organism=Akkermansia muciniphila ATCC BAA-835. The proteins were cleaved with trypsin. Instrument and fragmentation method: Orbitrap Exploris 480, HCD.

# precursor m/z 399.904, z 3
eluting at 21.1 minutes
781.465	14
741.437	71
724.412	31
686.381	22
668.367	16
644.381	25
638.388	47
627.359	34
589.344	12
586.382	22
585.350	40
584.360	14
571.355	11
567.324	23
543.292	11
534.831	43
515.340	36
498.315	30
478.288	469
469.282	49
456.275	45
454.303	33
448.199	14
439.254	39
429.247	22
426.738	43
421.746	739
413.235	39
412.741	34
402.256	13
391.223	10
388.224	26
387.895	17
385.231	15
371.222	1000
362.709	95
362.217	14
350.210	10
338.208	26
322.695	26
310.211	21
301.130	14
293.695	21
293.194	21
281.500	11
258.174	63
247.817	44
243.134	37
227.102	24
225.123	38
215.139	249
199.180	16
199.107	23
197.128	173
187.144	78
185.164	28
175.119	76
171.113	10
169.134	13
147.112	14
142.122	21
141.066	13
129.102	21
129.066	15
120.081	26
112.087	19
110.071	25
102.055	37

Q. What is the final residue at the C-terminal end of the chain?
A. Arginine (R)

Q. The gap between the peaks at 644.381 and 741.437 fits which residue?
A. The residue mass of proline (P) is 97.053, which matches the gap of 97.056.

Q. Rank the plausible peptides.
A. ELITPELARR - 99%

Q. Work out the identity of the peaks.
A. 371.222 y6++, 421.746 y7++, 478.288 y8++, 215.139 a2+, 362.709 y6-NH3++, 175.119 y1+, 741.437 y6+, 258.174 y4++, 469.282 y8-H2O++, 534.831 y9++, 439.254 b4-H2O+, 413.235 y7-NH3++, 225.123 b2-H2O+, 102.055 a1+, 243.134 b2+, 515.340 y4+, 627.359 y5-NH3+, 412.741 y7-H2O++, 724.412 y6-NH3+, 498.315 y4-NH3+, 338.208 b3-H2O+, 322.695 y5++, 644.381 y5+, 227.102 internal PE, 199.107 internal TP, 567.324 internal PELAR, 112.087 imm. R-NH3, 385.231 y3-NH3+, 362.217 y6-H2O++, 402.256 y3+, 281.500 y7+++, 171.113 internal TP-CO